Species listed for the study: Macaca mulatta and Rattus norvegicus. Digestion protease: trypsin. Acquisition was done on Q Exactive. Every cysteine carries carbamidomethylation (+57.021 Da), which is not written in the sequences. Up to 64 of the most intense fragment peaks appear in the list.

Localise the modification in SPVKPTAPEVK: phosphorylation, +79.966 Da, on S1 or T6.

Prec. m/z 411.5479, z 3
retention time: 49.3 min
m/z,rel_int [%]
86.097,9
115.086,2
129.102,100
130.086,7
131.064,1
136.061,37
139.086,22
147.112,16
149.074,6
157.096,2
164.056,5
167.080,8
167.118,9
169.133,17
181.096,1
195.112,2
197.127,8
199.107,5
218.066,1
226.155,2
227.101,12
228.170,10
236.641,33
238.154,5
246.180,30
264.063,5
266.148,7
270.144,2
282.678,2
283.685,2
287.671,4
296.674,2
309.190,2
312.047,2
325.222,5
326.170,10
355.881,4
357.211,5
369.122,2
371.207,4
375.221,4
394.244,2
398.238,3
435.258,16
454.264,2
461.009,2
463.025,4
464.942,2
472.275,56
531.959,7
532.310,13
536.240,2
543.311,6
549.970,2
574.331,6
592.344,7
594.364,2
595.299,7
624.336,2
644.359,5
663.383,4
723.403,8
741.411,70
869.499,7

Modified at S1: S[Phospho]PVKPTAPEVK. The signal assigned to y8(2+) at 435.258, y7 at 741.411 and y8 at 869.499 is compatible with S1 and not with T6.

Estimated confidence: 99%
Annotation:
y1-18: 129.102
y7: 741.411
y4: 472.275
y4(2+): 236.641
y2: 246.180
PV-28 internal: 169.133
y8(2+): 435.258
y1: 147.112
PE internal: 227.101
PEV internal: 326.170
y2-18: 228.170
PV internal: 197.127
y7-18: 723.403
b2-98: 167.080
y8: 869.499
y1-17: 130.086
b6-98: 592.344
b3-98: 266.148
y5: 543.311
y3-18: 357.211
PT internal: 199.107
y6: 644.359
PVK internal: 325.222
y3: 375.221
y10(3+): 355.881
y7(2+): 371.207
b7-98: 663.383
KPTA internal: 398.238
b4-98: 394.244
PTA internal: 270.144
KP internal: 226.155
y4-18: 454.264
b6-98(2+): 296.674
PT-18 internal: 181.096